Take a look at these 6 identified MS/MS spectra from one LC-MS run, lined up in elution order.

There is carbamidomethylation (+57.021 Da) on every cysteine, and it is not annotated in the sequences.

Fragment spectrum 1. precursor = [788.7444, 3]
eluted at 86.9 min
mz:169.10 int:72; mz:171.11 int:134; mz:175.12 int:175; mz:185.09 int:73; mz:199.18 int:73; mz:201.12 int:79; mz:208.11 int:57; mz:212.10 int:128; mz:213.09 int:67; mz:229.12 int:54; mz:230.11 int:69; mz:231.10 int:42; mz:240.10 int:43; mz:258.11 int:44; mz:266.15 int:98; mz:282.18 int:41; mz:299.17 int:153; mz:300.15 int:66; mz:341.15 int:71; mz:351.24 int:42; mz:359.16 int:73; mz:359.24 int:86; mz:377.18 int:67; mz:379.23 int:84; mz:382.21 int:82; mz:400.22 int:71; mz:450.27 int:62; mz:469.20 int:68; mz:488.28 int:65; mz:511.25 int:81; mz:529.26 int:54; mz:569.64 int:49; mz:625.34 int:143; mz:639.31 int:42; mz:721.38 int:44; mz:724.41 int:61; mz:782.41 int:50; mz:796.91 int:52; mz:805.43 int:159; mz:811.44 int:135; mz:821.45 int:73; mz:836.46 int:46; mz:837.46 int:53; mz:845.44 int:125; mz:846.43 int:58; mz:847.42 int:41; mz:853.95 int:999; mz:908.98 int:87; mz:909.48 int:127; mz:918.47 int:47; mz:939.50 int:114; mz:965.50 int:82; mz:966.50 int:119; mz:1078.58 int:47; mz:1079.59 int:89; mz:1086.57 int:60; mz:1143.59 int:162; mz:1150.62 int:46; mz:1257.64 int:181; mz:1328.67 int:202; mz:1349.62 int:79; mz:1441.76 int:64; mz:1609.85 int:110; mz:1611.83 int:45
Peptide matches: {"AVQTEQPPALANGFQSVHEALR at M+1": "secure, 99%"}
Elemental formula: C103H163N31O33
Theoretical neutral mass: 2362.2030 Da
Backbone bonds with an ion: 18 of 21
Observed mass: 2363.211 Da (M+1 peak)
Order not shown by the fragments: A1-V2, P8-A9, A20-L21
Fragment annotation: {"853.95": "y16++", "1328.67": "y12+", "1257.64": "y11+", "175.12": "y1+", "1143.59": "y10+", "805.43": "y15++", "299.17": "b3+", "625.34": "y5+", "811.44": "y7+", "171.11": "b2+", "212.10": "int(QT-H2O)", "909.48": "y17-NH3++", "845.44": "y16-NH3++", "939.50": "y8+", "1609.85": "y15+", "266.15": "int(PPA)", "908.98": "y17-H2O++", "359.24": "y3+", "379.23": "int(PPAL)", "382.21": "b4-H2O+", "511.25": "b5-H2O+", "359.16": "int(QTE)", "169.10": "int(PA)", "341.15": "int(QTE-H2O)", "400.22": "b4+", "230.11": "int(QT)", "213.09": "int(TE-H2O)", "488.28": "y4+", "1441.76": "y13+", "450.27": "int(PPALA)", "724.41": "y6+", "1086.57": "y9+", "529.26": "b5+", "796.91": "y15-NH3++", "782.41": "precursor-H2O+++", "258.11": "int(EQ)", "721.38": "y13++", "240.10": "int(EQ-H2O)", "231.10": "int(TE)", "639.31": "b6-H2O+", "282.18": "int(PAL)"}

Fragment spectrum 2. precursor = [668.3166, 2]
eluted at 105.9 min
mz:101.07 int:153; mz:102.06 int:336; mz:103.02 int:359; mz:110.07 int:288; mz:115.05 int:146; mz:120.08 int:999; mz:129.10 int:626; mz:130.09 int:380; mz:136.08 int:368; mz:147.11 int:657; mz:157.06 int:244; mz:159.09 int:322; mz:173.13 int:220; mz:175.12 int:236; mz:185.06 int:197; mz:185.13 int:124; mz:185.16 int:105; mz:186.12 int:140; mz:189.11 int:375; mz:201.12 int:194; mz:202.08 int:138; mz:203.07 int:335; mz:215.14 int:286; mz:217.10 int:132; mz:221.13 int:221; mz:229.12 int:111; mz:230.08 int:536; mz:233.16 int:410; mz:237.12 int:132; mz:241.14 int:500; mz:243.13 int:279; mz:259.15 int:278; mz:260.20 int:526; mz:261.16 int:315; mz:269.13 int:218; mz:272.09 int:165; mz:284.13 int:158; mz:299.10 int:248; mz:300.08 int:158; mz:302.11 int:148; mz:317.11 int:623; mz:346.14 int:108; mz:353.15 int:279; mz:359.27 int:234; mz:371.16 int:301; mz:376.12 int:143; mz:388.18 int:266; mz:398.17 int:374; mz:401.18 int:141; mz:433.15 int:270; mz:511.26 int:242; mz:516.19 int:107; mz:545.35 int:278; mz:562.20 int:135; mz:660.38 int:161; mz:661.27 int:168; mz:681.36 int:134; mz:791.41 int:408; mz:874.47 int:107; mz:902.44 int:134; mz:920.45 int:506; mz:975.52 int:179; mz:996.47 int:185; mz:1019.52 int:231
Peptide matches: {"[Formyl]-SNSVEMDWVLK": "probable, 90%"}
Elemental formula: C58H90N14O20S
Theoretical neutral mass: 1334.6177 Da
Backbone bonds with an ion: 9 of 10
Observed mass: 1334.619 Da
Order not shown by the fragments: S1-N2
Fragment annotation: {"147.11": "y1+", "129.10": "y1-H2O+", "317.11": "b3+", "230.08": "b2+", "260.20": "y2+", "920.45": "y7+", "791.41": "y6+", "130.09": "y1-NH3+", "102.06": "immonium E", "159.09": "immonium W", "545.35": "y4+", "433.15": "int(MDW)", "299.10": "b3-H2O+", "359.27": "y3+", "1019.52": "y8+", "660.38": "y5+", "300.08": "b3-NH3+", "376.12": "int(EMD)", "401.18": "int(DWV)", "202.08": "a2+", "562.20": "int(EMDW)", "902.44": "y7-H2O+"}

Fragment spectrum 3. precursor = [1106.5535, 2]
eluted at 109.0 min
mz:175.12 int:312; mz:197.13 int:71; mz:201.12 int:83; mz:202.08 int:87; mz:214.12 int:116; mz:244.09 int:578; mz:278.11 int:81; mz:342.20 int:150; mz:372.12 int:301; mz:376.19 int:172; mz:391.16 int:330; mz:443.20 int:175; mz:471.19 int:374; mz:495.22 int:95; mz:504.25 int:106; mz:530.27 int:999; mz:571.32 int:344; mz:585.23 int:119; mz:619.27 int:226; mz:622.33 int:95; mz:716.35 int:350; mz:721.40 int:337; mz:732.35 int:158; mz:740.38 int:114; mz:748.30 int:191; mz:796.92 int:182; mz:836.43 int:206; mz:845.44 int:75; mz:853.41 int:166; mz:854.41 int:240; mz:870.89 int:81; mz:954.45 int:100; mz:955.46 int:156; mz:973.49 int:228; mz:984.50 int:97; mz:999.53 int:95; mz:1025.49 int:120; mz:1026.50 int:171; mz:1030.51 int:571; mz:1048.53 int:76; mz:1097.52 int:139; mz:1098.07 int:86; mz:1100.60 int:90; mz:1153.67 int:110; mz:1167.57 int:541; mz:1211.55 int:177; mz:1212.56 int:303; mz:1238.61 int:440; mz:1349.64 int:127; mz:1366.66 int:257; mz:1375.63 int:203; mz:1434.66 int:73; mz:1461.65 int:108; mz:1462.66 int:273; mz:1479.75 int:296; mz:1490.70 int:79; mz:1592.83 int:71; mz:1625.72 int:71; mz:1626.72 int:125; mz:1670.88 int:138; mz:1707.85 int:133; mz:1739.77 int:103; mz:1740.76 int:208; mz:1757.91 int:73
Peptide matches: {"DQFLDILQAHGHDVNSFVR at M+1": "secure, 99%"}
Elemental formula: C98H147N29O30
Theoretical neutral mass: 2210.0869 Da
Backbone bonds with an ion: 15 of 18
Observed mass: 2211.092 Da (M+1 peak)
Order not shown by the fragments: N15-V18
Fragment annotation: {"244.09": "b2+", "1030.51": "y9+", "1167.57": "y10+", "1238.61": "b11+", "721.40": "y6+", "391.16": "b3+", "175.12": "y1+", "1479.75": "y13+", "1366.66": "y12+", "973.49": "b8+", "619.27": "b5+", "836.43": "y7+", "796.92": "y14++", "376.19": "int(FLD)", "732.35": "b6+", "955.46": "y8-H2O+", "342.20": "int(LDI)", "1707.85": "y15+", "1349.64": "y12-NH3+", "214.12": "int(VN)", "740.38": "y13++", "504.25": "b4+", "984.50": "y17++", "622.33": "y5+", "202.08": "int(NS)", "1490.70": "b13+", "1048.53": "y18++", "845.44": "b7+", "1592.83": "y14+"}

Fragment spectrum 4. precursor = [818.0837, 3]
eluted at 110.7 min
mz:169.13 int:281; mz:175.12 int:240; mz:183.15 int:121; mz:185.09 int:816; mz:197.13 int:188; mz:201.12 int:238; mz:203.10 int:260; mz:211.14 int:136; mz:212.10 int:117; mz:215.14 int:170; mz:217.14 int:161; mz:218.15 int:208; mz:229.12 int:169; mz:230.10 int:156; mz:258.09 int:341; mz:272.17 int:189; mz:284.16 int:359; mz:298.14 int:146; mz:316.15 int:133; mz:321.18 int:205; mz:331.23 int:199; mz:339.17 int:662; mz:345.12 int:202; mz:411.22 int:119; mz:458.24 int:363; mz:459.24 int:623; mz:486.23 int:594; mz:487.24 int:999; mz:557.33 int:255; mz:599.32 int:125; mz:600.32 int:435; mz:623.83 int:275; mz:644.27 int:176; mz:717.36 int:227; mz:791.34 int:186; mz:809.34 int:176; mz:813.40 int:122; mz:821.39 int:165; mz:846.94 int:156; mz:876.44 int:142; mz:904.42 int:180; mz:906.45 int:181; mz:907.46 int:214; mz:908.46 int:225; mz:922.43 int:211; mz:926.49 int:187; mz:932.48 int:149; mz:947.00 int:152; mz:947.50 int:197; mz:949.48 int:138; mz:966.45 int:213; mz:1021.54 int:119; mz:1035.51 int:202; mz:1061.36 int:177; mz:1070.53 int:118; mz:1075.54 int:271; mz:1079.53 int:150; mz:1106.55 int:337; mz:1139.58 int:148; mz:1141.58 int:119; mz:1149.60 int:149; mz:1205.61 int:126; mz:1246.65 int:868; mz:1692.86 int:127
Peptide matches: {"TTVPCSLGEFLPSLKEEEISSK at M+1": "probable, 90%"}
Elemental formula: C107H175N25O38S
Theoretical neutral mass: 2450.2251 Da
Backbone bonds with an ion: 9 of 21
Observed mass: 2451.229 Da (M+1 peak)
Order not shown by the fragments: P4-C5, S6-L7, G8-L11, S13-L14, E16-I19, S20-K22
Fragment annotation: {"1246.65": "y11+", "185.09": "b2-H2O+", "284.16": "b3-H2O+", "623.83": "y11++", "1075.54": "y19++", "203.10": "b2+", "717.36": "y19+++", "321.18": "y3+", "345.12": "int(PCS)", "947.50": "y17++ iso1", "644.27": "int(PCSLGE)", "821.39": "y7+", "846.94": "y15++", "947.00": "y17++", "1149.60": "y10+", "949.48": "y8+", "1692.86": "y15+"}

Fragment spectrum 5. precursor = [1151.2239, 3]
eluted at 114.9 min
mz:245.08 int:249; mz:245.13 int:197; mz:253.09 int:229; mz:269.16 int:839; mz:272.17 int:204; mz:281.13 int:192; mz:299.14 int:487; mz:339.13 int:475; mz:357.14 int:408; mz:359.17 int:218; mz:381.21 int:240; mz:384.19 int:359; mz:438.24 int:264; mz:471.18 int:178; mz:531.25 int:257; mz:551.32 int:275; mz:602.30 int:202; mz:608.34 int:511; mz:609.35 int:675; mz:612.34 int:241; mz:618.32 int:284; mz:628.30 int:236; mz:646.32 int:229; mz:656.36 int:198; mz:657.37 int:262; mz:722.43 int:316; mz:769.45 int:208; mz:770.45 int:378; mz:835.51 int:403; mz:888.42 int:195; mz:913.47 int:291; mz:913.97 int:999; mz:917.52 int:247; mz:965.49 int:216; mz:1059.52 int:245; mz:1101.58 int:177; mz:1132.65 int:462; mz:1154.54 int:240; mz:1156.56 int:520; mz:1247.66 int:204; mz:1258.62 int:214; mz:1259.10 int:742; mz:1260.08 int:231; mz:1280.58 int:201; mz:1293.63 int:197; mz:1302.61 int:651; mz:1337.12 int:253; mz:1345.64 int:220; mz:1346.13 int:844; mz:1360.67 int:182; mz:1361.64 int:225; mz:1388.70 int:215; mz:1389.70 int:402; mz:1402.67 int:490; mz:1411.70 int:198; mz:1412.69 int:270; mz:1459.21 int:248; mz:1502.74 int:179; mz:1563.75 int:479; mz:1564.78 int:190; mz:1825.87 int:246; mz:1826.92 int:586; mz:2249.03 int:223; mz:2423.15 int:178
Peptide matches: {"FPNSSLLSSPYYYSSTSRPSAPPTSATAFDHL at M+3": "probable, 90%"}
Elemental formula: C156H226N38O51
Theoretical neutral mass: 3447.6259 Da
Backbone bonds with an ion: 12 of 31
Observed mass: 3450.650 Da (M+3 peak)
Order not shown by the fragments: F1-P2, S4-L6, S8-Y13, S14-R18, P19-A21, P23-T27, H31-L32
Fragment annotation: {"1346.13": "y25++ iso1", "269.16": "y2+", "1156.56": "y11+", "299.14": "int(PNS)", "384.19": "y3+", "618.32": "a6+", "1412.69": "y14+ iso1", "531.25": "y4+", "1337.12": "y25-NH3++", "1825.87": "y18-NH3+", "1059.52": "y10+", "612.34": "int(PNSSLL)", "628.30": "b6-H2O+", "646.32": "b6+", "1345.64": "y25++", "359.17": "b3+", "965.49": "y19++", "602.30": "y5+", "1411.70": "y14+", "245.13": "b2+", "281.13": "int(PNS-H2O)"}

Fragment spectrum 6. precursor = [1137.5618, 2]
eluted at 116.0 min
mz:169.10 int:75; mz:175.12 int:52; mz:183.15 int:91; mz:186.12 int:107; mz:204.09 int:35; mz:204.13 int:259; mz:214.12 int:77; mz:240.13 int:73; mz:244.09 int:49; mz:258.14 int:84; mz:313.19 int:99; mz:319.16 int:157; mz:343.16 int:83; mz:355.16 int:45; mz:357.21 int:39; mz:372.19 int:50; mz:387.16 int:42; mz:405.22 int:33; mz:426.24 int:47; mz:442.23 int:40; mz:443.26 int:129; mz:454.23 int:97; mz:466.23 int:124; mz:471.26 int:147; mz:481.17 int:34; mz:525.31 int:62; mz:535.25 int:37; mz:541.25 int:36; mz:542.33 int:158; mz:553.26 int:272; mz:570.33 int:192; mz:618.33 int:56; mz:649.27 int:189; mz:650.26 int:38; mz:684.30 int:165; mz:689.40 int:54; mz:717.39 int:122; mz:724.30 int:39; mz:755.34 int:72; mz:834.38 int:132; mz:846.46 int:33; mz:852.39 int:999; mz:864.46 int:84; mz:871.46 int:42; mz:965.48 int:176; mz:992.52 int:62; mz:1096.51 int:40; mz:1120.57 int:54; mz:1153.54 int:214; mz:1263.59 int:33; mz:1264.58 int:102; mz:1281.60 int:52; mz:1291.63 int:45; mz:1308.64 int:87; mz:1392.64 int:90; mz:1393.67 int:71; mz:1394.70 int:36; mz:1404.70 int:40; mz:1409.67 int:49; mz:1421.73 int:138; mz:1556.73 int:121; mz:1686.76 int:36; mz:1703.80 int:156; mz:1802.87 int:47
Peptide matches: {"KENVVFFQQGMLPAMSFDGK at M+1": "secure, 99%"}
Elemental formula: C103H157N25O29S2
Theoretical neutral mass: 2272.1020 Da
Backbone bonds with an ion: 17 of 19
Observed mass: 2273.109 Da (M+1 peak)
Order not shown by the fragments: K1-E2, G19-K20
Fragment annotation: {"852.39": "y8+", "553.26": "y5+", "204.13": "y2+", "1153.54": "y11+", "570.33": "b5+", "649.27": "int(PAMSFD)", "965.48": "y9+", "684.30": "y6+", "542.33": "a5+", "319.16": "y3+", "1703.80": "y15+", "471.26": "b4+", "1421.73": "b12+", "834.38": "y8-H2O+", "443.26": "a4+", "466.23": "y4+", "717.39": "b6+", "1556.73": "y14+", "186.12": "y2-H2O+", "1264.58": "y12-NH3+", "313.19": "int(NVV)", "454.23": "b4-NH3+", "1392.64": "y13-NH3+", "1308.64": "b11+", "864.46": "b7+", "258.14": "b2+", "343.16": "int(ENV)", "214.12": "int(NV)", "169.10": "int(PA)", "240.13": "b2-H2O+", "755.34": "y7+", "992.52": "b8+", "1120.57": "b9+", "689.40": "a6+", "1281.60": "y12+", "372.19": "b3+", "1409.67": "y13+", "244.09": "int(EN)", "1802.87": "y16+", "355.16": "b3-NH3+", "1096.51": "y10+", "1404.70": "b12-NH3+", "442.23": "int(ENVV)", "535.25": "y5-H2O+", "1686.76": "y15-NH3+", "481.17": "int(MSFD)", "1263.59": "y12-H2O+", "846.46": "b7-H2O+"}

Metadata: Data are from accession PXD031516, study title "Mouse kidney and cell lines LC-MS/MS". The specimen is from Mus musculus. Sample details: genotype: wild type. Digested with trypsin. How were the ions fragmented? By HCD.